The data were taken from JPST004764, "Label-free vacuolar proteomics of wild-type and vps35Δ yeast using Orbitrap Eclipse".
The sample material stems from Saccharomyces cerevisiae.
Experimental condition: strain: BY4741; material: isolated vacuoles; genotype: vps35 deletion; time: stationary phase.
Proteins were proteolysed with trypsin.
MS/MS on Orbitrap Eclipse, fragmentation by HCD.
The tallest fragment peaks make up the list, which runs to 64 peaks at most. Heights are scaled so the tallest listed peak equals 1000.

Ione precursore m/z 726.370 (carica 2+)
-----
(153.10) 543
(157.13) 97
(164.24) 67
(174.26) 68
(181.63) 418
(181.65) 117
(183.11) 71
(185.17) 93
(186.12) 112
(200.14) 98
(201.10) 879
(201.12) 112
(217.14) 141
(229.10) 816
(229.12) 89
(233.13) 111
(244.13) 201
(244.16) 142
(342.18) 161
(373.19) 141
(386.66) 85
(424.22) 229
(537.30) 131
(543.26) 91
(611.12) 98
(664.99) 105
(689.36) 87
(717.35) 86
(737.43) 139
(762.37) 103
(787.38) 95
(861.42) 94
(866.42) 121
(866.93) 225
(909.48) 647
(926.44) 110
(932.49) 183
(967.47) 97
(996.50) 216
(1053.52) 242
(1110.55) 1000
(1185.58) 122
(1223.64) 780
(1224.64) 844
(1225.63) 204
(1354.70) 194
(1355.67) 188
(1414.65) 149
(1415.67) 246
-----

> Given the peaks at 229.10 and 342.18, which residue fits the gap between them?
The difference is 113.08, which corresponds to leucine or isoleucine (L/I), residue mass 113.08.

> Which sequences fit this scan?
PMLGGSPFQINYK
Certainty: 0.99

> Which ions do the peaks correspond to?
201.10 is a2, 229.10 is b2, 342.18 is b3, 373.19 is internal PFQ, 424.22 is y3, 537.30 is y4, 543.26 is b6, 787.38 is b8, 909.48 is y7, 996.50 is y8, 1053.52 is y9, 1110.55 is y10, 1223.64 is y11, 1224.64 is y11+i, 1354.70 is y12

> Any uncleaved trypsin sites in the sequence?
Zero.

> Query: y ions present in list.
y3, y4, y7, y8, y9, y10, y11 and y12.